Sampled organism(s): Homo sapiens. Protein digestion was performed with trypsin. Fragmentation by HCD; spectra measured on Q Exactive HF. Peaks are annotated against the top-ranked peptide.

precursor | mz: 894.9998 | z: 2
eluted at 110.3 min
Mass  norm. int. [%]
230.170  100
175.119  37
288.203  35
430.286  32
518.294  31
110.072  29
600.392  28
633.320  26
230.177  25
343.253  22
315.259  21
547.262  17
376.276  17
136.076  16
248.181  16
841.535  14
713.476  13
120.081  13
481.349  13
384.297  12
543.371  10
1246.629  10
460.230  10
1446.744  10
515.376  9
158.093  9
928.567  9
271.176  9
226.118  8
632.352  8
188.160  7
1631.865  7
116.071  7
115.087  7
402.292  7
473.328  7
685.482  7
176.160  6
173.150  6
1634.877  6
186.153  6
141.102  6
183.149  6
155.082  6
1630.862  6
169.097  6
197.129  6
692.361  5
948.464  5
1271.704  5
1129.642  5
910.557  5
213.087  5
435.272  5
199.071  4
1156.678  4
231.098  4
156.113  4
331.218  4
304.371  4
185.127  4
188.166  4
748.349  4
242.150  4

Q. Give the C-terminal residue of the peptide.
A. R, arginine.

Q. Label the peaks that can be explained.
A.
175.119: y1
288.203: y2
518.294: y4
633.320: y5
748.349: y6
948.464: y8
1246.629: y11
1446.744: y13
343.253: b1
430.286: b2
543.371: b3
600.392: b4
713.476: b5
841.535: b6
928.567: b7
1156.678: b9
1271.704: b10
158.093: y1-NH3
271.176: y2-NH3
910.557: b7-H2O
315.259: a1
402.292: a2
515.376: a3
685.482: a5
213.087: int(TE-H2O)
231.098: int(TE)
242.150: int(LQ)
230.170: whole tag

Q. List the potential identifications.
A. (+229.16)-LSIGLQSLDDTELR - 0.99